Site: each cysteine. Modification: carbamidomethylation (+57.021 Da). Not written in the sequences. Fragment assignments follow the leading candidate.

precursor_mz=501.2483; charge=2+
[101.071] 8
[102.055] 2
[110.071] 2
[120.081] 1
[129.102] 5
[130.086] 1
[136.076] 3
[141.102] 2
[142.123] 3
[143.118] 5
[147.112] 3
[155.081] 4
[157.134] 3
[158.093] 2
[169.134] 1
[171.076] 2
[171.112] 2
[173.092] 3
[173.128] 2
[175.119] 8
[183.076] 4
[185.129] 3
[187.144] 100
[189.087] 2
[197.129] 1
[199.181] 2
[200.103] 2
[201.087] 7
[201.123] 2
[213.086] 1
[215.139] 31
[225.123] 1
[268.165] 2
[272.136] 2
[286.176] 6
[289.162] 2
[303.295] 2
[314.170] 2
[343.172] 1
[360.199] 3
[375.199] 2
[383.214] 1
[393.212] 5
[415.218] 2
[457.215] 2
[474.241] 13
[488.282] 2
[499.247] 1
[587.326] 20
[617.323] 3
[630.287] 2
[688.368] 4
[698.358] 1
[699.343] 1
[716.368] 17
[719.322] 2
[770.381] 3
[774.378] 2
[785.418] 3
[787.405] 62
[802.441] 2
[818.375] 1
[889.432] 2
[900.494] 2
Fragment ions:
y_1 +R: 175.119
y_3 +AE: 375.199
y_4 +L: 488.282
y_5 +E: 617.323
y_6 +A: 688.368
y_7 +P: 785.418
y_7^2: 393.212
y_1-17: 158.093
a_1: 102.055
a_2: 189.087
Possible identities:
1. ESPAELAER	highly likely, 90%
Mods: none
Error: -0.5 ppm
Bonds covered: 6 of 8
Likely interfering peptide: TLAEINANR (2+, m/z 501.27): b_2 215.139, b_3 286.176, y_2 289.162, y_3 360.199, b_4 415.218, y_4 474.241, y_5 587.326, y_6 716.368, y_7 787.405, y_8 900.494

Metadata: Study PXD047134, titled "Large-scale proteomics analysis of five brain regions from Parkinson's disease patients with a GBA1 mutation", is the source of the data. Material from Homo sapiens was analysed. Conditions of this sample: material: brain tissue; clinical group: control. Proteins were subjected to digestion with trypsin. Data were collected with HCD fragmentation on Q Exactive HF.